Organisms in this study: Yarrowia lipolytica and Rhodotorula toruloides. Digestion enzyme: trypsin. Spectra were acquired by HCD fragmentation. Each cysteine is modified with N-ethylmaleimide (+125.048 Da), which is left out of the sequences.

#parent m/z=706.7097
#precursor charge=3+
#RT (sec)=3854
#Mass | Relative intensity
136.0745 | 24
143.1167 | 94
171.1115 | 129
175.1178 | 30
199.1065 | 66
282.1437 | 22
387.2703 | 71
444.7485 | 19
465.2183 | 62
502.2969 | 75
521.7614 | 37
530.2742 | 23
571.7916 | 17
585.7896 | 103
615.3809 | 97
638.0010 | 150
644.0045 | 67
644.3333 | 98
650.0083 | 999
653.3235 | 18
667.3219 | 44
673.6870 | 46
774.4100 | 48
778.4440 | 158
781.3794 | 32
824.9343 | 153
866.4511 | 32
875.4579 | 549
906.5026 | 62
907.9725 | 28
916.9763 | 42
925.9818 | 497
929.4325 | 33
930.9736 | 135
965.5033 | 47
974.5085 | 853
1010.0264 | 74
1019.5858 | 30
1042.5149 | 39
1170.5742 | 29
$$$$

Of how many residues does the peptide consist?
It has 18 residues.

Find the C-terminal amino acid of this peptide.
Arginine [R].

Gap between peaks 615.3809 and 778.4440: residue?
A difference of 163.0631 is observed; it matches tyrosine (Y), residue mass 163.0633.

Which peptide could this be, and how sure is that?
VAPTTTNREELQYLDLVR
How sure: 99%

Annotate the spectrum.
y16(3+) (650.0083) | y16(2+) (974.5085) | y14(2+) (875.4579) | y15(2+) (925.9818) | y6 (778.4440) | y13(2+) (824.9343) | b2 (171.1115) | y5 (615.3809) | a2 (143.1167) | y4 (502.2969) | y17(2+) (1010.0264) | y3 (387.2703) | int(PT) (199.1065) | y7 (906.5026) | y12(2+) (774.4100) | y16-H2O(2+) (965.5033) | y17(3+) (673.6870) | y15-H2O(2+) (916.9763) | y14-H2O(2+) (866.4511) | y1 (175.1178) | y8 (1019.5858) | Y immonium (136.0745) | y7-H2O(2+) (444.7485)